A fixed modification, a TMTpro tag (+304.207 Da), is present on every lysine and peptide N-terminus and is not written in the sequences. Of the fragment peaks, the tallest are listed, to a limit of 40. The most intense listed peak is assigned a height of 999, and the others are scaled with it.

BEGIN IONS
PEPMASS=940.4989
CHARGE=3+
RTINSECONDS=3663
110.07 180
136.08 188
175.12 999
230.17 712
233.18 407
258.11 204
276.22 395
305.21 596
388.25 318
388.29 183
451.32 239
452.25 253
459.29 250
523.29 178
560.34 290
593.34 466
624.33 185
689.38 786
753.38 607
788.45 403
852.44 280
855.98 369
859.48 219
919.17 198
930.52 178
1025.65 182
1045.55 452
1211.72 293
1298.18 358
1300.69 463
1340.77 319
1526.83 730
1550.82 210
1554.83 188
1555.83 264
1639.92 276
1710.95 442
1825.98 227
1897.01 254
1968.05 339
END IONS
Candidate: M(ox)ATEVAADALGEEWKGYVVR
Reliability: confident
Formula: C113[13C]14H201N27[15N]4O38S
Theoretical neutral mass: 2818.4821 Da
Precursor error: -2.5 ppm
Matched intensity: 72%
Bonds covered: 15 of 19
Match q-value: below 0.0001
Protein: Small ribosomal subunit protein eS6 (RPS6, P62753)
Species: Homo sapiens
Neutral mass: 2818.475 Da
Order not shown by the fragments: G11-E12, G16-V19
Explained peaks:
  136.08 Imm-Y
  175.12 y1
  258.11 internal AAD
  305.21 cleaved tag
  452.25 b1
  459.29 b2-CH4SO
  523.29 b2
  560.34 b3-CH4SO
  593.34 y5
  624.33 b3
  689.38 b4-CH4SO
  753.38 b4
  788.45 b5-CH4SO
  852.44 b5
  855.98 y12²⁺
  859.48 b6-CH4SO
  919.17 parent-CH4SO³⁺
  930.52 b7-CH4SO
  1025.65 y6
  1045.55 b8-CH4SO
  1211.72 y7
  1340.77 y8
  1526.83 y10
  1639.92 y11
  1710.95 y12
  1825.98 y13
  1897.01 y14
  1968.05 y15

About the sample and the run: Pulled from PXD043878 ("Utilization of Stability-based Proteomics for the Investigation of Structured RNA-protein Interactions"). The sample is from Homo sapiens. Sample conditions: strain: LNCaP; material: nuclear lysate. Peptides were generated by digestion with trypsin. Spectra were acquired by HCD fragmentation; the instrument was Orbitrap Exploris 480.